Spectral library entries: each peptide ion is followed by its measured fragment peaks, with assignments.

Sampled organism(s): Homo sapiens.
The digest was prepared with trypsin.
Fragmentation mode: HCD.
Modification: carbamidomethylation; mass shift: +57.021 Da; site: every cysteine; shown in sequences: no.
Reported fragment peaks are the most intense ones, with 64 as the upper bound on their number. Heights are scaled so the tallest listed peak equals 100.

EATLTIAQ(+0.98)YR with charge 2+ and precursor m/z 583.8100
994.5307[4%]
976.0363[3%]
967.5253[4%]
966.5364[13%] <y8>
865.4822[11%] <y7>
853.4567[3%]
850.4748[11%]
840.4710[6%]
822.4768[3%]
752.4015[60%] <y6>
751.4110[10%]
734.3918[5%] <y6-18>
731.3723[3%]
670.3633[100%]
651.3522[26%] <y5>
650.3702[4%]
634.3284[3%] <y5-17>
626.3484[3%]
622.3591[4%]
573.3108[9%]
538.2666[32%] <y4>
537.2820[5%]
498.2594[6%] <b5-18>
480.2472[14%]
469.1454[5%]
467.2309[4%] <y3>
467.1490[11%]
464.9609[4%]
427.2054[14%]
425.7389[4%]
406.3156[3%]
406.2702[3%]
396.9792[4%]
384.0586[4%]
382.0577[34%]
364.0477[15%]
351.2057[4%]
343.2089[3%]
338.1845[21%] <y2>
335.6838[3%]
325.0386[5%]
307.0264[4%]
302.1375[4%] <b3>
297.0421[4%]
294.9539[5%]
284.1265[15%] <b3-18>
279.0303[3%]
272.9711[3%]
266.1160[3%]
255.0216[4%]
244.1671[14%]
215.1401[5%]
210.0090[4%]
201.0881[5%] <b2>
187.1453[14%]
175.1206[5%] <y1>
173.0931[12%] <a2>
171.1134[10%]
166.9667[12%]
155.0823[5%]
143.1194[19%]
134.9944[9%]
129.1031[5%]
120.0815[3%]
Posterior probability: 0.99

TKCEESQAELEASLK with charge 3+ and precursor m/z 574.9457
934.3937[8%] <b8>
863.3541[12%] <b7>
860.4708[58%] <y8>
789.4340[56%] <y7>
771.4221[12%] <y7-18>
761.3664[17%]
735.2974[10%] <b6>
717.2879[9%] <b6-18>
660.3917[77%] <y6>
648.2646[17%] <b5>
638.3342[10%]
602.8148[30%]
547.3079[55%] <y5>
529.2974[10%] <y5-18>
519.2225[10%] <b4>
485.7632[9%] <y9-18(2+)>
423.1758[9%] <b7-18(2+)>
419.1226[21%] <CEE internal>
418.2654[44%] <y4>
383.1922[8%]
376.6652[16%]
367.6603[15%]
359.1462[9%] <b6-18(2+)>
347.2283[29%] <y3>
337.1866[8%]
318.1291[9%]
300.1184[8%]
299.1382[10%]
290.0800[21%] <CE internal>
270.1077[8%]
260.1964[16%] <y2>
251.1020[17%]
247.0742[11%]
243.1336[12%] <EL internal>
230.1495[23%] <b2>
219.0795[8%]
218.1496[11%]
216.0975[20%] <SQ internal>
215.1387[11%] <EL-28 internal>
203.1023[16%]
201.0866[23%] <AE internal>
199.0711[13%]
198.0870[8%] <SQ-18 internal>
197.1281[11%]
187.1438[10%]
185.0918[10%]
175.1187[8%]
175.1075[27%]
173.0919[15%] <AE-28 internal>
169.0969[9%]
157.0970[12%]
155.0812[8%]
147.1126[37%] <y1>
136.0755[18%]
133.0429[12%] <immonium C(cam)>
130.0862[44%] <y1-17>
130.0498[8%]
129.1022[100%] <y1-18>
129.0658[8%]
120.0808[9%]
105.0661[9%]
104.0530[8%]
102.0552[53%] <immonium E>
101.0712[27%] <immonium Q>
Posterior probability: 0.99

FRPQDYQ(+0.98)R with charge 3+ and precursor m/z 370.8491
807.3599[3%] <y6>
710.3113[14%] <y5>
693.2840[47%] <y5-17>
692.2997[4%] <y5-18>
675.2740[10%]
644.3140[17%] <b5>
627.2880[14%] <b5-17>
582.2516[40%] <y4>
572.3353[3%]
565.2312[3%] <y4-17>
564.2445[3%] <y4-18>
529.2900[7%] <b4>
497.2479[6%] <RPQD internal>
482.2356[21%] <y7(2+)>
480.2238[3%]
473.7256[5%] <y7-17(2+)>
473.2303[5%] <y7-18(2+)>
467.2252[59%] <y3>
450.2005[3%] <y3-17>
449.2179[3%] <y3-18>
418.2559[14%]
415.2081[4%]
404.6880[4%]
404.2352[5%]
404.1812[11%] <y6(2+)>
401.2321[3%] <b3>
395.6721[22%] <b6-17(2+)>
386.6681[7%]
386.2399[5%]
355.0698[26%]
341.1455[13%] <PQD internal>
333.1886[3%]
324.1194[11%]
314.1473[3%] <b5-17(2+)>
304.1743[37%] <b2>
293.1147[3%] <YQ(+0.98) internal>
287.1507[100%] <b2-17>
286.1501[10%] <y2-18>
285.0098[21%]
271.1889[5%]
269.1237[5%]
254.1611[32%] <RP internal>
252.1352[3%]
251.1487[4%]
251.1017[5%]
245.1288[13%]
234.1173[3%] <y3(2+)>
228.1016[4%]
226.1183[8%] <PQ internal>
209.6317[12%]
199.1800[4%]
198.1234[4%] <PQ-28 internal>
195.1137[3%]
175.1190[38%] <y1>
158.0927[5%] <y1-17>
138.0663[6%]
136.0758[32%] <immonium Y>
129.0555[3%]
120.0810[52%] <immonium F>
119.0501[3%]
116.0710[4%]
115.0869[11%]
112.0873[4%] <immonium R-17>
110.0715[4%]
Posterior probability: 0.99